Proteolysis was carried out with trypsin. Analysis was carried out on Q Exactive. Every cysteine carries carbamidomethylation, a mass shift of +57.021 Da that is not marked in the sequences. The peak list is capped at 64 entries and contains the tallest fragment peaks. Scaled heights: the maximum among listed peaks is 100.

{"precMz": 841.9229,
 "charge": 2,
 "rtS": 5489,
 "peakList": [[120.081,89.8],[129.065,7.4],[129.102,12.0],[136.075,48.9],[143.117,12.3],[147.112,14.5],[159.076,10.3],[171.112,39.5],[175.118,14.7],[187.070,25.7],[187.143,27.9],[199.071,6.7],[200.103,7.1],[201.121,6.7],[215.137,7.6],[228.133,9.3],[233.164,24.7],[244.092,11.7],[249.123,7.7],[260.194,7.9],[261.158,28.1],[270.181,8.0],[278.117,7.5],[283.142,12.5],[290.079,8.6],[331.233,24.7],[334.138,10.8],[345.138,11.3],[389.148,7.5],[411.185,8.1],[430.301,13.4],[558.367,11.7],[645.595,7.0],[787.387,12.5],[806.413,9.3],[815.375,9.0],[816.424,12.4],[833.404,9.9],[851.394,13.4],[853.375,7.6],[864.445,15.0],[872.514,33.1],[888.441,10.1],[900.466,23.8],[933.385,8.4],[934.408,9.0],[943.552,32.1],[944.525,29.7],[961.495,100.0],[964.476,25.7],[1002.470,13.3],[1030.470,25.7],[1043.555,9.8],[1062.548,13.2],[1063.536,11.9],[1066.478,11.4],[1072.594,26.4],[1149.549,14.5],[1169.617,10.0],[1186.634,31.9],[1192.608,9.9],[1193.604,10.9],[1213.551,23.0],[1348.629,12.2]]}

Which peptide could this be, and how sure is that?
GEFYNEASNLQVAIK (near certain)

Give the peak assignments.
y1 = 147.11 | y2 = 260.19 | y3 = 331.23 | y4 = 430.30 | y8 = 872.51 | y9 = 943.55 | y10 = 1072.59 | y11 = 1186.63 | b2 = 187.07 | b3 = 334.14 | y1-18 = 129.10 | y11-17 = 1169.62 | a2 = 159.08 | p-17^2 = 833.40 | imm F = 120.08 | imm Y = 136.08

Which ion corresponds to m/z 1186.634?
The peak at m/z 1186.634 comes from y11, that is, the last 11 residues (NEASNLQVAIK), charge 1+.

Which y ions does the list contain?
y1, y2, y3, y4, y8, y9, y10 and y11.